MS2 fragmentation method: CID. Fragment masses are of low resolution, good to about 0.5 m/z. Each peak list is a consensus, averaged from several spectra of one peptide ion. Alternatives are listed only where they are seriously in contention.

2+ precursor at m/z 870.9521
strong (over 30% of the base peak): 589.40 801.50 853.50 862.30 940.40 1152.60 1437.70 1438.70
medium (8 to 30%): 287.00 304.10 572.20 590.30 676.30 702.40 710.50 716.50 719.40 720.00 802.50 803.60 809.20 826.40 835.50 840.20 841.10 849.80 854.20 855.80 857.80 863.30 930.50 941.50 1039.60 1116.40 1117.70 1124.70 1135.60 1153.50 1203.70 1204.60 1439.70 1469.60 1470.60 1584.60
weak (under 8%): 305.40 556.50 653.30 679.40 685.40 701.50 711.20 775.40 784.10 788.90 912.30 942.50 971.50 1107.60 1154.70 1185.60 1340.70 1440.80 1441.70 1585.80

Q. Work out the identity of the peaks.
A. 1437.70: y12 | 1438.70: y12 iso1 | 801.50: y7 | 862.30: p-H2O++ | 1152.60: b9 | 589.40: y5 | 940.40: b7 | 941.50: b7 iso1 | 304.10: b2 | 1153.50: b9 iso1 | 1469.60: b12 | 287.00: b2-NH3 | 590.30: y5 iso1 | 1203.70: y10 | 1470.60: b12 iso1 | 1116.40: y9 | 710.50: y12-H2O++ | 802.50: y7 iso1 | 702.40: y6 | 1039.60: b8 | 1204.60: y10 iso1 | 1135.60: b9-NH3 | 572.20: y5-NH3 | 719.40: y12++ | 930.50: y8 | 784.10: b13++ | 1340.70: y11 | 1185.60: y10-H2O | 1441.70: a12 | 685.40: y6-NH3

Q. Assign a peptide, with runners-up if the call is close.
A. FRPHSWEVLPGYPR
How sure: 99%
Competing matches: none found

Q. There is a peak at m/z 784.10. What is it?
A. The identity of the m/z 784.10 peak is b13++: the first 13 residues (FRPHSWEVLPGYP), charge 2+.

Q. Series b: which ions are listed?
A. b2, b7, b8, b9, b12 and b13.